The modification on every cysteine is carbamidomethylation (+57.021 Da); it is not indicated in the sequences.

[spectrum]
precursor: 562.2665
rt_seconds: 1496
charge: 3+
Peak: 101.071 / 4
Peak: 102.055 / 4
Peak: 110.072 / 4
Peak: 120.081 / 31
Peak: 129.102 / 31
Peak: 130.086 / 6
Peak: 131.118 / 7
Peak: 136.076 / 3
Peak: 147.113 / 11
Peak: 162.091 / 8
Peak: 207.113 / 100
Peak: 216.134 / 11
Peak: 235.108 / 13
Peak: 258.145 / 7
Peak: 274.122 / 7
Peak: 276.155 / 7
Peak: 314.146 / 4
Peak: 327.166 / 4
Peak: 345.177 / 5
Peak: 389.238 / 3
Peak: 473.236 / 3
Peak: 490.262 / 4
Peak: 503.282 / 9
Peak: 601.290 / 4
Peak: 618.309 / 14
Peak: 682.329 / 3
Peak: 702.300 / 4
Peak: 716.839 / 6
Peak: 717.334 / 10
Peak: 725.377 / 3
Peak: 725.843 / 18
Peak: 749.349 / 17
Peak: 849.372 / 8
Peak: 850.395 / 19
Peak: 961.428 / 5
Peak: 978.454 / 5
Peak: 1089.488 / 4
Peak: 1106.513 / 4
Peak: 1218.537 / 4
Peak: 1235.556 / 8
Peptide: SFSKEQQTMDNLEK
Confidence: 99%
Formula: C70H113N19O27S
Precursor mass error: +0.2 ppm
Explained intensity: 87%
Backbone bonds with an ion: 12 of 13
Taxon: Homo sapiens
Precursor neutral mass: 1683.778 Da
Ions assigned: 207.113 (a2), 129.102 (y1-H2O), 120.081 (F immonium), 850.395 (y7), 725.843 (y12++), 749.349 (y6), 618.309 (y5), 235.108 (b2), 147.113 (y1), 216.134 (internal SK), 717.334 (y12-NH3++), 503.282 (y4), 1235.556 (y10), 258.145 (y2-H2O), 276.155 (y2), 716.839 (y12-H2O++), 130.086 (y1-NH3), 961.428 (y8-NH3), 345.177 (internal SKE), 978.454 (y8), 102.055 (E immonium), 1218.537 (y10-NH3), 1106.513 (y9), 101.071 (Q immonium), 327.166 (internal SKE-H2O), 1089.488 (y9-NH3), 682.329 (y11++), 389.238 (y3), 473.236 (internal SKEQ)

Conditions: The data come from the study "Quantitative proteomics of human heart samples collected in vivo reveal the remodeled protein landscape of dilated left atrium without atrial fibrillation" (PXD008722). In terms of species, the sample is from Homo sapiens. Sample conditions: material: right atrium biopsy; clinical group: mitral valve regurgitation; fraction: 2. Protease for the digest: trypsin. MS/MS on Q Exactive, fragmentation by HCD.